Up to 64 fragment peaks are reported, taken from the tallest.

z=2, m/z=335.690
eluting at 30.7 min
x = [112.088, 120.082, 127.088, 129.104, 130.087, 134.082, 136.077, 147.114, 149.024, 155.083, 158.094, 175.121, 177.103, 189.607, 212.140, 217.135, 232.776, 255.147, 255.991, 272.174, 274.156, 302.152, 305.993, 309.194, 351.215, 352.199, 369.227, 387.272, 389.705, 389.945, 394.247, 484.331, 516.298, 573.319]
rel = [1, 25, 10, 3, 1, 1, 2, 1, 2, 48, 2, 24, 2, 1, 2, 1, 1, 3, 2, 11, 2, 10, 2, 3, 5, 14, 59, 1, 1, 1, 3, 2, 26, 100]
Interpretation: PGFPPR
Posterior probability: 0.99
Chemical formula: C32H47N9O7; Calculated mass: 669.3598 Da; Share of listed intensity explained: 91%; Bond coverage: 5 of 5; Observed mass: 669.365 Da
Peaks accounted for: 112.088 [imm(R-17)]; 120.082 [imm(F)]; 127.088 [a2]; 155.083 [b2]; 158.094 [y1-17]; 175.121 [y1]; 255.147 [y2-17]; 272.174 [y2]; 274.156 [a3]; 302.152 [b3]; 351.215 [y3-18]; 352.199 [y3-17]; 369.227 [y3]; 516.298 [y4]; 573.319 [y5]

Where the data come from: Sample source (organism): Homo sapiens. The protein sample was treated with trypsin for digestion. Frag. method: HCD.